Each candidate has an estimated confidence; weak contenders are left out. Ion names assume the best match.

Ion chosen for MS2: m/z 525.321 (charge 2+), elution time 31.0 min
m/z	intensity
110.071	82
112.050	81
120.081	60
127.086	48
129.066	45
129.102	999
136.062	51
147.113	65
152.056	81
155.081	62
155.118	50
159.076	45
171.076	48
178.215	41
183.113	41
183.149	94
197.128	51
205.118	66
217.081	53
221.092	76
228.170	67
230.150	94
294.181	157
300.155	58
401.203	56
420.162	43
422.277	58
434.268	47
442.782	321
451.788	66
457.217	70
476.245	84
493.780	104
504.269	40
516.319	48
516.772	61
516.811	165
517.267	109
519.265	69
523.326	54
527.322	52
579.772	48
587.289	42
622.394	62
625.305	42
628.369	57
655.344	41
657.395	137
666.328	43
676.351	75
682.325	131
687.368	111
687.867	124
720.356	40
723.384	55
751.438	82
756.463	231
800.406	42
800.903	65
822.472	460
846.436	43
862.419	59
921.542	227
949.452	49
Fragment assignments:
Imm-F 120.08
b(2) 228.17
y(2) 294.18
internal-VAE 300.16
internal-AEVT 401.20
y(3) 422.28
b(8)-NH3 2+ 434.27
b(8) 2+ 442.78
precursor-H2O 2+ 516.32
precursor-NH3 2+ 516.81
y(4) 523.33
b(5) 527.32
y(5) 622.39
b(6) 628.37
y(6) 751.44
b(7) 756.46
y(7) 822.47
y(8) 921.54
Top candidate: KVAEVTKKF (0.99)
Theoretical neutral mass: 1048.6281 Da; Share of listed intensity explained: 36%; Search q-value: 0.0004; Taxon: Homo sapiens; Precursor neutral mass: 1048.627 Da; Order not fixed by the main ion series: none

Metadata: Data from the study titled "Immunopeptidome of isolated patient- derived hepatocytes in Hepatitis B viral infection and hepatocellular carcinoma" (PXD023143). Organism of origin: Homo sapiens. Conditions of this sample: extract: HLA-I bound peptides (immunoprecipitation). The peptides under study were measured in the absence of a protease digestion step. Acquired on Orbitrap Fusion Lumos with HCD.